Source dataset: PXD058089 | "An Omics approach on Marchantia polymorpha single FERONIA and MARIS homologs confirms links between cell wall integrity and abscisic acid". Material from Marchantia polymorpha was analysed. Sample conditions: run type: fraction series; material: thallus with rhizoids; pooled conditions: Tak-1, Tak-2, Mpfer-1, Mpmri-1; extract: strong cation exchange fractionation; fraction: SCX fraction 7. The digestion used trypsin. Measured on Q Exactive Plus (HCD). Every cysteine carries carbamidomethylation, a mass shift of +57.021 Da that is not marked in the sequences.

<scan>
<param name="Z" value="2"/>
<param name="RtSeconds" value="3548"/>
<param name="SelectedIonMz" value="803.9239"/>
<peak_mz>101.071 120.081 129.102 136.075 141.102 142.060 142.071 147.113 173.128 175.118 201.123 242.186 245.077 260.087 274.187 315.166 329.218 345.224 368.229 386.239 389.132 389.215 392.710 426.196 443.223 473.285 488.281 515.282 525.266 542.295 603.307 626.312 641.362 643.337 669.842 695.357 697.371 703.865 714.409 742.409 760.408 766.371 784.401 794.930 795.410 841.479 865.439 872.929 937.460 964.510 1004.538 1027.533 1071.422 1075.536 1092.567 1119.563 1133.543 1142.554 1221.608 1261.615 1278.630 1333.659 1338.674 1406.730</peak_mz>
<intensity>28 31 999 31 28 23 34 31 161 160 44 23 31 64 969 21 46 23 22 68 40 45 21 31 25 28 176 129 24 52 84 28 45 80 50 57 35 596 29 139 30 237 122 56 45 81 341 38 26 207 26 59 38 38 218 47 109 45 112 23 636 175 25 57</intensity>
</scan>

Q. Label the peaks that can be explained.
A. 175.118 y1 +R | 274.187 y2 +V | 389.215 y3 +D | 488.281 y4 +V | 603.307 y5 +D | 766.371 y6 +Y | 865.439 y7 +V | 964.510 y8 +V | 1092.567 y9 +Q | 1221.608 y10 +E | 1278.630 y11 +G | 1406.730 y12 +K | 703.865 y12(2+) | 760.408 y13(2+) +L | 201.123 b2 +SL | 329.218 b3 +K | 386.239 b4 +G | 515.282 b5 +E | 643.337 b6 +Q | 742.409 b7 +V | 841.479 b8 +V | 1004.538 b9 +Y | 1119.563 b10 +D | 1333.659 b12 +VD | 1075.536 y9-NH3 | 695.357 y12-NH3(2+) | 368.229 b4-H2O | 626.312 b6-NH3 | 173.128 a2 | 714.409 a7 | 795.410 precursor-NH3(2+) | 242.186 internal-LK | 315.166 internal-KGE | 443.223 internal-KGEQ | 101.071 imm. Q | 136.075 imm. Y

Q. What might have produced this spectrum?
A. SLKGEQVVYDVDVR
Estimated probability: 0.99
Competing matches: none in contention
Another precursor seems to contribute: SGDEFEYKDPVDGSVSSHQGIR (3+), giving 260.087 b3 | 345.224 y3 | 389.132 b4 | 473.285 y4 | 697.371 y6 | 784.401 y7 | 1071.422 b9 | 1142.554 y11 | 1338.674 y13